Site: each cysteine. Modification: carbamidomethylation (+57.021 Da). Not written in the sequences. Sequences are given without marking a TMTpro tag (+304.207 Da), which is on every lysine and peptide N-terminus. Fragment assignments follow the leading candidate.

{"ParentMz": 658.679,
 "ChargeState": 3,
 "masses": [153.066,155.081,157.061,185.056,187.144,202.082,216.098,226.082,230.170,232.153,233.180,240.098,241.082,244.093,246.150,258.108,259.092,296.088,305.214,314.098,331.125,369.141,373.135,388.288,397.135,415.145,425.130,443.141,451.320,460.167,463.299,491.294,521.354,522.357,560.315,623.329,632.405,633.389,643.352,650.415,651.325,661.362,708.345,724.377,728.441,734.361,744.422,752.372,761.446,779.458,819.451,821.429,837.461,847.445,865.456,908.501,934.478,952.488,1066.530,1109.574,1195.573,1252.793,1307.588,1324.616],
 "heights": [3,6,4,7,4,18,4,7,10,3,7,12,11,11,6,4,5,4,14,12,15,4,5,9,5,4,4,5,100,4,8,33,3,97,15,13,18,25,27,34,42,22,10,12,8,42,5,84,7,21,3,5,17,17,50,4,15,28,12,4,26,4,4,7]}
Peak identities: y1 +K at 451.320; y2 +A at 522.357; y3 +Q at 650.415; y4 +E at 779.458; y5 +E at 908.501; y7 +SN at 1109.574; b1 +W at 491.294; b2 +C at 651.325; b3 +T at 752.372; b4 +I at 865.456; b5 +S at 952.488; b6 +N at 1066.530; b7 +E at 1195.573; b8 +E at 1324.616; y3-H2O at 632.405; y3-NH3 at 633.389; y4-H2O at 761.446; b3-H2O at 734.361; b4-H2O at 847.445; b5-H2O at 934.478; b8-NH3 at 1307.588; a1 at 463.299; a2 at 623.329; a3 at 724.377; a4 at 837.461; int SN at 202.082; int NE-CO at 216.098; int NE-H2O at 226.082; int EQ-H2O at 240.098; int EE-H2O at 241.082; int NE at 244.093; int EQ at 258.108; int EE at 259.092; int SNE at 331.125; int NEE at 373.135; int SNEE at 460.167; intact tag at 305.214
ID: WCTISNEEQAK [99%]
PTMs: only the fixed ones; Matched intensity: 81%; Observed mass: 1973.015 Da; Residues whose order the peaks leave open: none

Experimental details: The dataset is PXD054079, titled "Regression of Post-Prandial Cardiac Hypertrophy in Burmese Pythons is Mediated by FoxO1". This one is from Python bivittatus. Conditions of this sample: material: heart ventricle tissue; mixed: pooled feeding timepoints (TMT multiplex). The peptides result from digestion with trypsin. Data were collected on Q Exactive HF-X. The software merged each recognised isotope cluster into one peak at charge 1.